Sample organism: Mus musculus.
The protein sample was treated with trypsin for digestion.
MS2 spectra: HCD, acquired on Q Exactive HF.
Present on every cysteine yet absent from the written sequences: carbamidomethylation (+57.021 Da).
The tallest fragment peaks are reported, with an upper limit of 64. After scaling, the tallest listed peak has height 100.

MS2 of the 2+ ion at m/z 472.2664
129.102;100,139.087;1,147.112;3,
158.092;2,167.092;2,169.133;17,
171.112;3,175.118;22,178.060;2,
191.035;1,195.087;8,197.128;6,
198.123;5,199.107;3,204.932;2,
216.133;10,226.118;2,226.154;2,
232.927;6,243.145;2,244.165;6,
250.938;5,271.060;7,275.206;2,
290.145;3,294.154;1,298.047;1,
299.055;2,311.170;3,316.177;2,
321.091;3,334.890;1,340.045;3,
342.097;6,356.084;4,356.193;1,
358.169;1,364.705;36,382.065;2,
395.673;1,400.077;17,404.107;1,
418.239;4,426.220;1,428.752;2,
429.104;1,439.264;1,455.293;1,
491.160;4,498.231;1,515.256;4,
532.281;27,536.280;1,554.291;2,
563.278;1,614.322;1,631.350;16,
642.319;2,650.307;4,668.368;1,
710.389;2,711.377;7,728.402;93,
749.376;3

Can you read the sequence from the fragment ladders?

The precursor is at m/z 472.2664, its charge is 2+, and its neutral mass is 942.518 Da.

Start at 19.018 (water plus a proton) and follow the y series from the C-terminus:
y1 175.118: +156.100 = R
y2 290.145: +115.027 = D
y3 418.239: +128.094 = K
y4 532.281: +114.042 = N
y5 631.350: +99.069 = V
y6 728.402: +97.052 = P
Remaining mass between the last y ion and MH+: 215.12 = tentatively K + S, order unknown

Together the steps give [215.12 Da]PVNKDR, with each open stretch written as its mass.

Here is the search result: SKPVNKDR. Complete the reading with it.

The gap of 215.12 is SK, calculated 215.127.
The peptide's calculated mass is 942.525 Da.

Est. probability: 99%
Identified fragments: 158.092 -> y1-NH3, 169.133 -> PV-CO internal, 175.118 -> y1, 197.128 -> PV internal, 198.123 -> b2-H2O, 199.107 -> b2-NH3, 216.133 -> b2, 226.154 -> KP internal, 243.145 -> NK internal, 290.145 -> y2, 311.170 -> PVN internal, 316.177 -> y5 2+, 356.193 -> y6-NH3 2+, 358.169 -> NKD internal, 364.705 -> y6 2+, 418.239 -> y3, 428.752 -> y7 2+, 439.264 -> KPVN internal, 515.256 -> y4-NH3, 532.281 -> y4, 554.291 -> PVNKD internal, 614.322 -> y5-NH3, 631.350 -> y5, 710.389 -> y6-H2O, 711.377 -> y6-NH3, 728.402 -> y6
Another precursor seems to contribute: GHVSHGHGR (2+), giving 195.087 -> b2, 294.154 -> b3, 426.220 -> y4, 563.278 -> y5, 650.307 -> y6, 749.376 -> y7